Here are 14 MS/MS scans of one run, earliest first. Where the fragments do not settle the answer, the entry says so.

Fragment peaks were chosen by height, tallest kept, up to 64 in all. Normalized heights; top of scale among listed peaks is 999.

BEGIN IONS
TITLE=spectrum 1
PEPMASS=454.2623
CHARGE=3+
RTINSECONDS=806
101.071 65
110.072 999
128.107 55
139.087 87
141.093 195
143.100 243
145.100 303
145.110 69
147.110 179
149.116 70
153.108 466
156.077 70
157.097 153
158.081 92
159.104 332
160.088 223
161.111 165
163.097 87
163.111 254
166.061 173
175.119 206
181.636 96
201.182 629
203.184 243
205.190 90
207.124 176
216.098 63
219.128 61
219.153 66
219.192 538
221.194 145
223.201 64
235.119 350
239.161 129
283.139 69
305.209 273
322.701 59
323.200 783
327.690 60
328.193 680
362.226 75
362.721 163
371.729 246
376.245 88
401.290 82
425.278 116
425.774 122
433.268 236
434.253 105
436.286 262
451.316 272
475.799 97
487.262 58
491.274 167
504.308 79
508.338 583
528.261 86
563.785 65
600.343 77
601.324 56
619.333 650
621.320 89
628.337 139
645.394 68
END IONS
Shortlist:
- (+304.21)-QADPHGK(+304.21) (0.85)
- anything else (0.15)
Calculated mass: 1359.7720 Da
Error: -5.1 ppm
Assigned peaks: 101.071 is imm(Q), 110.072 is imm(H), 305.209 is intact tag, 323.200 is y3(2+), 371.729 is y4(2+), 433.268 is b1, 451.316 is y1, 504.308 is b2, 508.338 is y2, 601.324 is b3-18, 619.333 is b3, 645.394 is y3

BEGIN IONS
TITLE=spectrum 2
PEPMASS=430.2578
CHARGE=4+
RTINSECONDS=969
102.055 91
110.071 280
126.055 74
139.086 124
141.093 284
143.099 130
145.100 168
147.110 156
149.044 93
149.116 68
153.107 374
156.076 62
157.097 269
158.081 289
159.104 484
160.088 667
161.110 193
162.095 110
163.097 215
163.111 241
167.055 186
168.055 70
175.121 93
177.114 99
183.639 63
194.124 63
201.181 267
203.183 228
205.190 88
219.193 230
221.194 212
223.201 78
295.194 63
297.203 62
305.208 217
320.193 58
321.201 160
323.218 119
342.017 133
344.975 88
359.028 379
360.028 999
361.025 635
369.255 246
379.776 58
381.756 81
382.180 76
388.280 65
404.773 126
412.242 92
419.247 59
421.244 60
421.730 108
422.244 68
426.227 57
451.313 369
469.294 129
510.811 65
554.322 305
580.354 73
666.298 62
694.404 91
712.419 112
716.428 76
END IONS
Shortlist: unidentified

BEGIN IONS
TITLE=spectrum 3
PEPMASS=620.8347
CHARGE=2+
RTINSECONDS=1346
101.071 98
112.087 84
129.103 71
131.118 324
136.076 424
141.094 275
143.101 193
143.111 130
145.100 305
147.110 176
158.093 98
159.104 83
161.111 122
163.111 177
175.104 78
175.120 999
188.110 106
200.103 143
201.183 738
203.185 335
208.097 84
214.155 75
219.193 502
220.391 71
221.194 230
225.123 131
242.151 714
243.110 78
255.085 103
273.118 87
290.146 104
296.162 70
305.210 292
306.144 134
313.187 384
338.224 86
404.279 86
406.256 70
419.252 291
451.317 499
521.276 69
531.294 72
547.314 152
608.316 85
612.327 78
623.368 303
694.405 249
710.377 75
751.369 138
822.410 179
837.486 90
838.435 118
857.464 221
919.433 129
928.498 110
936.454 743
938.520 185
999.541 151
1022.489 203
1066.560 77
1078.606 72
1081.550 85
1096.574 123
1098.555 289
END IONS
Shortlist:
- (+304.21)-NAGYQIDR (0.95)
Calculated mass: 1239.6515 Da
Error: +2.7 ppm
Assigned peaks: 101.071 is imm(Q), 112.087 is imm(R-17), 136.076 is imm(Y), 158.093 is y1-17, 175.120 is y1, 273.118 is y2-17, 290.146 is y2, 305.210 is intact tag, 419.252 is b1, 531.294 is y4, 547.314 is b3, 612.327 is parent-17(2+), 710.377 is b4, 751.369 is y6, 822.410 is y7, 838.435 is b5, 1066.560 is b7

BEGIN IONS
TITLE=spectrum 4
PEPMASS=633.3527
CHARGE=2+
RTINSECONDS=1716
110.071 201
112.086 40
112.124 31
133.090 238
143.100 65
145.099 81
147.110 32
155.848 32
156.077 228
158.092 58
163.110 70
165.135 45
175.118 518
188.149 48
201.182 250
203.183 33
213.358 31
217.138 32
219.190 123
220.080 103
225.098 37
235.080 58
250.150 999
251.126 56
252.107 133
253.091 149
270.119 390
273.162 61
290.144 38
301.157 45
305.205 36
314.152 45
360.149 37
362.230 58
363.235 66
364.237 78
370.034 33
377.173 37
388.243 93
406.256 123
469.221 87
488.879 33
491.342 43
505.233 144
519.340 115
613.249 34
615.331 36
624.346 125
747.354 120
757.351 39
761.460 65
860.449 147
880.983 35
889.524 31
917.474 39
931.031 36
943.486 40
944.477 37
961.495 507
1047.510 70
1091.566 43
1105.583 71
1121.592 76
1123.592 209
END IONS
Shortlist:
- (+304.21)-TLLEQSDR (0.80)
- anything else (0.20)
Assigned peaks: 112.086 is imm(R-17), 158.092 is y1-17, 175.118 is y1, 290.144 is y2, 360.149 is y3-17, 377.173 is y3, 406.256 is b1, 491.342 is a2, 505.233 is y4, 519.340 is b2, 624.346 is parent-18(2+), 747.354 is y6, 761.460 is b4, 860.449 is y7, 889.524 is b5, 1091.566 is b7

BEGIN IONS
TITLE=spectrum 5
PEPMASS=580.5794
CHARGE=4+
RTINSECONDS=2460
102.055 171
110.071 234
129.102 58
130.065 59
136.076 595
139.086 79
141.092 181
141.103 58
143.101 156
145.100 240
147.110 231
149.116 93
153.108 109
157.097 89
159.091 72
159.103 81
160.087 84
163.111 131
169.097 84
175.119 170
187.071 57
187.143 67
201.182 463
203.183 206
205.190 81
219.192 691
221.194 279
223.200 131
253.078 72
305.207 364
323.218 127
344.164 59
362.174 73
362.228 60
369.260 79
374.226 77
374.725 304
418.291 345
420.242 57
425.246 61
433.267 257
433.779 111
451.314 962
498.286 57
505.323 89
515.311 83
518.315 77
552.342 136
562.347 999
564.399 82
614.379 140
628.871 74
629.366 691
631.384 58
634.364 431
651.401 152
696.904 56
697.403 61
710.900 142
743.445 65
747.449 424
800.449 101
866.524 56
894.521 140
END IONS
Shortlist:
- (+304.21)-K(+304.21)EYLDYVGEYK(+304.21) (0.95)
Calculated mass: 2318.2926 Da
Error: -1.8 ppm
From protein: Methyltransferase domain-containing protein (C7M84_010134, A0A3R7M4C5)
Assigned peaks: 102.055 is imm(E), 136.076 is imm(Y), 369.260 is b1(2+), 433.779 is b2(2+), 451.314 is y1, 515.311 is b3(2+), 614.379 is y2, 629.366 is b5(2+), 710.900 is b6(2+), 800.449 is y4

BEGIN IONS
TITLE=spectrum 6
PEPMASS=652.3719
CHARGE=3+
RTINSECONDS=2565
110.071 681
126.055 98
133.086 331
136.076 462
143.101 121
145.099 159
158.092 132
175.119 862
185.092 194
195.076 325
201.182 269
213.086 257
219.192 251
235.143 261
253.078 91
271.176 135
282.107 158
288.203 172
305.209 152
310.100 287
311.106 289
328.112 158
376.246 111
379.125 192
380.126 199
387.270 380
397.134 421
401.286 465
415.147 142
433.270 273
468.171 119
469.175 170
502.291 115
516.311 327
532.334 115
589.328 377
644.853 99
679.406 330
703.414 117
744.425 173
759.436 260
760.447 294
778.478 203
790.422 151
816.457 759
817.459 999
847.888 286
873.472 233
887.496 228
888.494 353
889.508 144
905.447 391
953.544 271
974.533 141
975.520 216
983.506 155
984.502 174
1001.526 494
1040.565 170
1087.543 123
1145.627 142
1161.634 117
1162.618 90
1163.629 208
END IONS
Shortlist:
- (+304.21)-AVGFVHSPLLQETPR (0.70)
- anything else (0.30)
Assigned peaks: 110.071 is imm(H), 158.092 is y1-17, 175.119 is y1, 376.246 is b1, 532.334 is b3, 589.328 is y10(2+), 679.406 is b4, 778.478 is b5, 790.422 is y14(2+), 953.544 is y8, 1040.565 is y9
Another precursor seems to contribute: (+304.21)-QELDDILR (2+, m/z 653.37): 288.203 is y2, 401.286 is y3, 516.311 is y4, 744.425 is y6, 905.447 is b5

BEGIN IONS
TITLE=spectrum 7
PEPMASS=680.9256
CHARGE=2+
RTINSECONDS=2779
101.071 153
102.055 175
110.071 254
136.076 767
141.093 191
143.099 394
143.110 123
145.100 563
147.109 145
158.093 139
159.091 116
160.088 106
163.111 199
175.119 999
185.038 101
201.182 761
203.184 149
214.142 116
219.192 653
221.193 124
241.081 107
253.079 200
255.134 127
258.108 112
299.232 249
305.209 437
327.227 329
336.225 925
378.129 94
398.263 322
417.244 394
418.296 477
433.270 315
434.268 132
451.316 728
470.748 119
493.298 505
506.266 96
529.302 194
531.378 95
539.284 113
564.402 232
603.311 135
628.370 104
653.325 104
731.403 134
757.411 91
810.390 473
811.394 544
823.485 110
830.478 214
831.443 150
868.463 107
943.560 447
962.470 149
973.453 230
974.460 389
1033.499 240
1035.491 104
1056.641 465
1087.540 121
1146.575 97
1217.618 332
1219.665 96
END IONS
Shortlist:
- (+304.21)-IIVTGVLADR (0.65)
- anything else (0.35)
Assigned peaks: 158.093 is y1-17, 175.119 is y1, 418.296 is b1, 531.378 is b2, 731.403 is y7, 830.478 is y8, 943.560 is y9

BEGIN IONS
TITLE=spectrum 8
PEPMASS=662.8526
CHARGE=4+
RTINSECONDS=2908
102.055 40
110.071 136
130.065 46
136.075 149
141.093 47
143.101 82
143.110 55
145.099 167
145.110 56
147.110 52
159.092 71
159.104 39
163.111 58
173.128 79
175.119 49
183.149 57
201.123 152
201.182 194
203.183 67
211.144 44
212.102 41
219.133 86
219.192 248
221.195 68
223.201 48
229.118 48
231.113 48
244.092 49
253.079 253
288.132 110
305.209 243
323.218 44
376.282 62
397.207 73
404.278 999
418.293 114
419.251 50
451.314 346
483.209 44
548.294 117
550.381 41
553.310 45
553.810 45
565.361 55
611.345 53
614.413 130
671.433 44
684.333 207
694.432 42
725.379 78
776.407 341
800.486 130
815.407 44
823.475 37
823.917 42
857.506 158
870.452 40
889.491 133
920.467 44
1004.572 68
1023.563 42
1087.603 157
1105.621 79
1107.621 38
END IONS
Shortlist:
- (+304.21)-NELDILSDLGNHNALNC(+57.02)K(+304.21) (0.99)
Calculated mass: 2647.3849 Da
Error: -1.4 ppm
From protein: Type Ia crustin cruIa-1 (CruIa-1, A0A7L9R3H1)
Assigned peaks: 102.055 is imm(E), 110.071 is imm(H), 305.209 is intact tag, 419.251 is b1, 451.314 is y1, 548.294 is b2, 611.345 is y2, 725.379 is y3, 776.407 is b4, 815.407 is y12-17(2+), 823.917 is y12(2+), 870.452 is b13(2+), 889.491 is b5, 1023.563 is y6

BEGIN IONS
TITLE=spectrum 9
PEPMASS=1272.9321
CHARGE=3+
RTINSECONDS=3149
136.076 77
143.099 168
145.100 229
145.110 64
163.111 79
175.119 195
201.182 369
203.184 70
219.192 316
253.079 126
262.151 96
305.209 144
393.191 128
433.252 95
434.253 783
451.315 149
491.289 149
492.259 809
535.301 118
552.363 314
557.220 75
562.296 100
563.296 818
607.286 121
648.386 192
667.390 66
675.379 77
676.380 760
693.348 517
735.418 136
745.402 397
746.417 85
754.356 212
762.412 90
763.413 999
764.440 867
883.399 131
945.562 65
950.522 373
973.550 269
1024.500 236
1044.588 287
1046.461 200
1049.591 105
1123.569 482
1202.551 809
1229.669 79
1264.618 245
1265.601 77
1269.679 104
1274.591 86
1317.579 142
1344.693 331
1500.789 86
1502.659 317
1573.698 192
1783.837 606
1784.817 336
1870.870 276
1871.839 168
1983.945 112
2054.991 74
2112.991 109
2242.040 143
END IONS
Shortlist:
- (+304.21)-WSDPSFVPSDQEAGTDDYM(+15.99)VGYVWPDTK(+304.21) (0.90)
Calculated mass: 3815.7762 Da
Error: -0.5 ppm
Assigned peaks: 136.076 is imm(Y), 305.209 is intact tag, 451.315 is y1, 491.289 is b1, 552.363 is y2, 557.220 is int(PSDQE), 667.390 is y3, 693.348 is b3, 764.440 is y4, 950.522 is y5, 1024.500 is b6, 1049.591 is y6, 1123.569 is b7, 1269.679 is y8
Another precursor seems to contribute: (+304.21)-EELSPLAGQDGVYEFDVMSR (2+, m/z 1273.62): 175.119 is y1, 262.151 is y2, 393.191 is y3, 492.259 is y4, 563.296 is b2, 607.286 is y5, 676.380 is b3, 754.356 is y6, 763.413 is b4, 883.399 is y7, 973.550 is b6, 1044.588 is b7, 1046.461 is y8, 1202.551 is y10, 1229.669 is b9, 1317.579 is y11, 1344.693 is b10, 1500.789 is b12, 1502.659 is y13, 1573.698 is y14, 1983.945 is y18, 2054.991 is b16, 2112.991 is y19

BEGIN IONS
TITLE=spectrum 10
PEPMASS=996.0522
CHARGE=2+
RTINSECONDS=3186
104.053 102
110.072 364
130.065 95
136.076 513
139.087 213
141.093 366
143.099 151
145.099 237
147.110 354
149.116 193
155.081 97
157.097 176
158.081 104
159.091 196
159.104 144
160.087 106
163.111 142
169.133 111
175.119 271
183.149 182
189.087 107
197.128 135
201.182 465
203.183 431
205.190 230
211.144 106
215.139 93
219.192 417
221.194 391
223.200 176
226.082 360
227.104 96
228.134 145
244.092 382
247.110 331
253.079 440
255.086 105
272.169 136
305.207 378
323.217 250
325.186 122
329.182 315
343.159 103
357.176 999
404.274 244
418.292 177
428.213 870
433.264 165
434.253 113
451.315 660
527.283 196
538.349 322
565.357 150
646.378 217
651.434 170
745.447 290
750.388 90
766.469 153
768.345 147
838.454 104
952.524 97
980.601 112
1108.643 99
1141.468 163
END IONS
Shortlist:
- (+42.01)-SNLAVQDLQTLDISK(+304.21) (0.99)
Calculated mass: 1990.0889 Da
Error: +0.5 ppm
From protein: protein-synthesizing GTPase (C7M84_016865, A0A3R7SKX2)
Assigned peaks: 226.082 is b2-18, 244.092 is b2, 329.182 is a3, 343.159 is int(VQD), 357.176 is b3, 428.213 is b4, 451.315 is y1, 527.283 is b5, 538.349 is y2, 651.434 is y3, 766.469 is y4, 980.601 is y6, 1108.643 is y7

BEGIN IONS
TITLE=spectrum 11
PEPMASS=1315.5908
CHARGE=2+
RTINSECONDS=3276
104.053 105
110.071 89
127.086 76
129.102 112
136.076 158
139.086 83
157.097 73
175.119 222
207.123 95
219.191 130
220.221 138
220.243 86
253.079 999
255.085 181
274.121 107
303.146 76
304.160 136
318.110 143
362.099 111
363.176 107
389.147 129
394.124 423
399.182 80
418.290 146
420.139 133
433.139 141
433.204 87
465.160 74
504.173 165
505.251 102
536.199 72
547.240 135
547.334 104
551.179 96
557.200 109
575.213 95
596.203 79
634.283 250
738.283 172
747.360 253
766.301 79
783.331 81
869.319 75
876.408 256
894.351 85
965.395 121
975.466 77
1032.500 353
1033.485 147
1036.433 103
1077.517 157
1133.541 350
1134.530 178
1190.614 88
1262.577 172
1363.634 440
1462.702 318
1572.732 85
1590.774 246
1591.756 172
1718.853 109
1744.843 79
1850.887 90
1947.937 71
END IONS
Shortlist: no peptide assigned

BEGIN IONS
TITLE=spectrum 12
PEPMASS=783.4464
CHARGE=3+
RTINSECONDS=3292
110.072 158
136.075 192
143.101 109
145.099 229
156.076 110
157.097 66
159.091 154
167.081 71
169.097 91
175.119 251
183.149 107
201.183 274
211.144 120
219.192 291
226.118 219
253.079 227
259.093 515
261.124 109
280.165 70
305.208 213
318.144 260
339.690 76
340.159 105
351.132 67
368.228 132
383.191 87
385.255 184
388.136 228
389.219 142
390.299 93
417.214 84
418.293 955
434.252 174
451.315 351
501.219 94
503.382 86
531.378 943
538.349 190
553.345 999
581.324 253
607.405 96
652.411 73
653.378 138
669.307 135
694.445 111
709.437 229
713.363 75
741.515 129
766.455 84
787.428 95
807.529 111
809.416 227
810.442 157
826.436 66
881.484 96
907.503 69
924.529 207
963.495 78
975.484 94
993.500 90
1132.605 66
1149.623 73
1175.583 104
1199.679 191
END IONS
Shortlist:
- (+304.21)-LIPLLDDDPQNTGVPAPLR (0.98)
Calculated mass: 2347.3054 Da
Error: +5.1 ppm
From protein: Protein transport protein Sec24C (C7M84_012912, A0A3R7SNY8)
Assigned peaks: 175.119 is y1, 340.159 is int(PQN), 368.228 is y3-17, 385.255 is y3, 390.299 is a1, 418.293 is b1, 503.382 is a2, 531.378 is b2, 553.345 is y5, 652.411 is y6, 669.307 is int(PLLDDD), 709.437 is y7, 741.515 is b4, 907.503 is y9-17, 924.529 is y9, 1132.605 is y11-17, 1149.623 is y11, 1199.679 is b8

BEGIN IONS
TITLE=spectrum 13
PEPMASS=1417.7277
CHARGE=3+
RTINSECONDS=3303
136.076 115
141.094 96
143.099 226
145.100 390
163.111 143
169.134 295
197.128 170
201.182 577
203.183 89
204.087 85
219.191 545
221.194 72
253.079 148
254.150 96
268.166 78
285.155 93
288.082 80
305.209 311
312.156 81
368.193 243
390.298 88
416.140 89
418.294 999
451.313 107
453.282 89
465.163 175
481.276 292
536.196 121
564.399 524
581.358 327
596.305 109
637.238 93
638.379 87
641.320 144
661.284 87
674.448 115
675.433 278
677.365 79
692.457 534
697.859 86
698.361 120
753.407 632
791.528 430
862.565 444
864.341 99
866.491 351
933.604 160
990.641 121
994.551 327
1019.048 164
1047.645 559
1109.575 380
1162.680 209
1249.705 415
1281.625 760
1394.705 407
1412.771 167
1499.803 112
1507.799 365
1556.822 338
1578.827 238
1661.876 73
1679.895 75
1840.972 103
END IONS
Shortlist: none found

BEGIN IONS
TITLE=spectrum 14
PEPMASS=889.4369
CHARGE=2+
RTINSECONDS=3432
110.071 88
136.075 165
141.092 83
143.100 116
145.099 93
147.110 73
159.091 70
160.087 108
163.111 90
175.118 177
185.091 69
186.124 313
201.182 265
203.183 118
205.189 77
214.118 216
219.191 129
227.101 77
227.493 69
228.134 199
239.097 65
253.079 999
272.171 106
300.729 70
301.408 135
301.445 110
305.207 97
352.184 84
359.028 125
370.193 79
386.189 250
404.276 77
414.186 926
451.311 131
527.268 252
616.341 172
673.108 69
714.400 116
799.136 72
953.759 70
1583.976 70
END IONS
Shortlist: unassigned

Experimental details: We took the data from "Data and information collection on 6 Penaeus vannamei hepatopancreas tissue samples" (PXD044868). organism=Penaeus vannamei. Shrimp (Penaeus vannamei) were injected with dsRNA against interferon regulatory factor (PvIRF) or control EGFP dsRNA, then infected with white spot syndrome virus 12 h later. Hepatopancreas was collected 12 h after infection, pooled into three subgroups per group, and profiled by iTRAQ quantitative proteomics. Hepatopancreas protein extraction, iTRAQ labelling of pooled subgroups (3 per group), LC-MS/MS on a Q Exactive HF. The sample: material: hepatopancreas; treatment: white spot syndrome virus infection; time: 12 h post infection. Peptides were generated by digestion with trypsin. Mass spectrometer used: Q Exactive HF.